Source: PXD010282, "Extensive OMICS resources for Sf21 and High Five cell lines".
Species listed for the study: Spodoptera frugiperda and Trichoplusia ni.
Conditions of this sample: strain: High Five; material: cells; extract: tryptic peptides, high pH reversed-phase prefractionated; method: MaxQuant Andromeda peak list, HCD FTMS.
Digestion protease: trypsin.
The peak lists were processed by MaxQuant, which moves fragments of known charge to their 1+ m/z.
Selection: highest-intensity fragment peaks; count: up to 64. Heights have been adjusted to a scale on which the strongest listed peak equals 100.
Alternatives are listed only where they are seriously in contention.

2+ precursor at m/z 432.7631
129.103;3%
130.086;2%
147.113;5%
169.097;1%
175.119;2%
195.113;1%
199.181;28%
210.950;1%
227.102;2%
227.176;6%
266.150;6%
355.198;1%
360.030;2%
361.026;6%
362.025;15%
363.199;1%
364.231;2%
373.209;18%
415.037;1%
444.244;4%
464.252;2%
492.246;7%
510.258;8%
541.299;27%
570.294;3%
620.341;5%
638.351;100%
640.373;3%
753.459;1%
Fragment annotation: y1-H2O = 129.103, y1-NH3 = 130.086, y1 = 147.113, int. PA = 169.097, int. PP = 195.113, a2 = 199.181, int. PE = 227.102, b2 = 227.176, int. PPA = 266.150, y3-H2O = 355.198, y3 = 373.209, y4 = 444.244, int. PPAPE = 492.246, y5 = 541.299, y6-H2O = 620.341, y6 = 638.351
Peptide call: IIPPAPEK, 0.99
Elemental formula: C41H69N9O11
Monoisotopic mass: 863.5117 Da
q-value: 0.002
Residues the ladder does not order: P6-E7